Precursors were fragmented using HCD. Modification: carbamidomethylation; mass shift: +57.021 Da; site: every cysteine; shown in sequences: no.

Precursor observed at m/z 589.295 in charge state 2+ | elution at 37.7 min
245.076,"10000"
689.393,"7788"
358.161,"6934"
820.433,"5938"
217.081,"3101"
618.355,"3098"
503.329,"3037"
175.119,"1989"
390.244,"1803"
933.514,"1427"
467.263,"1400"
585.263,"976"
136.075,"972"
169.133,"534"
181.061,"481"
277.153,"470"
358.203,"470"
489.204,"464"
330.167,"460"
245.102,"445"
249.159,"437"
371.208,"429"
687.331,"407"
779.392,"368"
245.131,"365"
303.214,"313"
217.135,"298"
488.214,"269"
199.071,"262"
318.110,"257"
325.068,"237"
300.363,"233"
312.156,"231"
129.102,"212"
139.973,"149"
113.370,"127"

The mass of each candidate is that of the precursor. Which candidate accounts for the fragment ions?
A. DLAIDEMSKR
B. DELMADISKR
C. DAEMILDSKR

The answer is B. b and y ions matched in the spectrum: 3 for A, 12 for B and 4 for C.

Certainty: 99%
Fragment ions:
m/z 175.12: y1
m/z 217.08: a2
m/z 217.14: int LM-CO
m/z 245.08: b2
m/z 245.13: int LM
m/z 303.21: y2
m/z 318.11: int MAD
m/z 330.17: a3
m/z 358.16: b3
m/z 390.24: y3
m/z 467.26: y8++
m/z 489.20: b4
m/z 503.33: y4
m/z 618.36: y5
m/z 689.39: y6
m/z 820.43: y7
m/z 933.51: y8